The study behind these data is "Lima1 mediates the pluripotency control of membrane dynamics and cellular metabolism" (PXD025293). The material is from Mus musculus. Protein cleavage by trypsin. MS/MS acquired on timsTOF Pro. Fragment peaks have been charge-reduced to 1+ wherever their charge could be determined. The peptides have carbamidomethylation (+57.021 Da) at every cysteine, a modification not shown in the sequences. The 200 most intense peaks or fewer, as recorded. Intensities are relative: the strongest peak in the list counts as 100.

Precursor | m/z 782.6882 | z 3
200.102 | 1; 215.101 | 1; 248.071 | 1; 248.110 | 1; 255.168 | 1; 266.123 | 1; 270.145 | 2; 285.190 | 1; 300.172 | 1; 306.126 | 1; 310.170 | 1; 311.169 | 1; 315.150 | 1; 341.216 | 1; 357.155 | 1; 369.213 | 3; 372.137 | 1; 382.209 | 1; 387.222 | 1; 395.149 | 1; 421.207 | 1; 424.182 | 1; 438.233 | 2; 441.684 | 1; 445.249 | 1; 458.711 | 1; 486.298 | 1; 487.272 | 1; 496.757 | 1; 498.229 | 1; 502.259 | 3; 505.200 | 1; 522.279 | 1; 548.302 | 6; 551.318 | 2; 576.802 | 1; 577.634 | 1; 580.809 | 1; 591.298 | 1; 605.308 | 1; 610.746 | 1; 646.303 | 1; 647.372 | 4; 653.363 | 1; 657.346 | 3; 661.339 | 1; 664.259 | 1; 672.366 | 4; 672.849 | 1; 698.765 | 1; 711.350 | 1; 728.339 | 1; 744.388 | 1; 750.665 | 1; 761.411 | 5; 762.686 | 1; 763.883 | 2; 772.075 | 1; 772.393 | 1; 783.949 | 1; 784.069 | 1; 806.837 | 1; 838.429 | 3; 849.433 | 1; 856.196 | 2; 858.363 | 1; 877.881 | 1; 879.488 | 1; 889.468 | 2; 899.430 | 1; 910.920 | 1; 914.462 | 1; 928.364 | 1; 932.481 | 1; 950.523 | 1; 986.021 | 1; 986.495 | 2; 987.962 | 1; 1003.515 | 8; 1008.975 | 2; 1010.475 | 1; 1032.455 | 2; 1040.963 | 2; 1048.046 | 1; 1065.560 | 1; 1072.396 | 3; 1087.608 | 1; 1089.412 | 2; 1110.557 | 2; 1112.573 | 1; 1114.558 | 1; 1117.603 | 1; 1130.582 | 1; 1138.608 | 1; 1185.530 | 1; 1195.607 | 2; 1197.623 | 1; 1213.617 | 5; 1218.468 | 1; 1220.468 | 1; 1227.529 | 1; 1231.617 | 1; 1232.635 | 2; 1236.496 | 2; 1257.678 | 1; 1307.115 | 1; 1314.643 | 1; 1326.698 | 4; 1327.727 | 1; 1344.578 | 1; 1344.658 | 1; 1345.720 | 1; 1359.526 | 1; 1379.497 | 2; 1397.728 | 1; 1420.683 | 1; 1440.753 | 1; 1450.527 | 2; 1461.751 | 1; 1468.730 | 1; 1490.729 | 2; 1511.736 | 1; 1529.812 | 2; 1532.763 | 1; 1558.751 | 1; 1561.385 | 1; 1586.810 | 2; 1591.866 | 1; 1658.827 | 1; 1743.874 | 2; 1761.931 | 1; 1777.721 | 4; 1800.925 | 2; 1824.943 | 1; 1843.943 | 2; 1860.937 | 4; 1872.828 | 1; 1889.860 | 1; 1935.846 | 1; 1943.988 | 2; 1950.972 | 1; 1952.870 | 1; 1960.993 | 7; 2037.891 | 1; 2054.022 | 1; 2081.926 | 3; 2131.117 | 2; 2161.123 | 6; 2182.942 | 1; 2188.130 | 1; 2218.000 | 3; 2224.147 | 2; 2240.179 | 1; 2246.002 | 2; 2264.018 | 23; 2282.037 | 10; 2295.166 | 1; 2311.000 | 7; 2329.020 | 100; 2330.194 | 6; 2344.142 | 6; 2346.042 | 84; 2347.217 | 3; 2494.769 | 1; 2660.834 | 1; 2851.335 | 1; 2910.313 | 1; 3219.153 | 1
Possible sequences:
  QHQTM(+15.99)M(+15.99)HYFCALNTLQYK, 0.90
Modifications: oxidation on M5 and oxidation on M6; Calculated monoisotopic mass: 2345.0391 Da; Mass error: +1.6 ppm; Intensity explained: 27%; Protein's organism: Mus musculus; Measured neutral mass: 2345.043 Da
Fragment matches: 2346.042 precursor, 1777.721 b14-H2O, 2218.000 y17, 1072.396 b8-NH3, 1379.497 b10-NH3, 1450.527 b11-NH3, 1110.557 y9, 1089.412 b8, 1040.963 y16 2+, 1032.455 y16-NH3 2+, 438.233 y3, 1236.496 b9, 551.318 y4, 1952.870 y15, 950.523 y8, 421.207 y3-NH3, 1935.846 y15-NH3, 698.765 b10 2+, 879.488 y7, 266.123 b2, 1218.468 b9-H2O, 1420.683 y11, 395.149 b6 2+, 248.110 b2-H2O, 2182.942 b17-NH3, 310.170 y2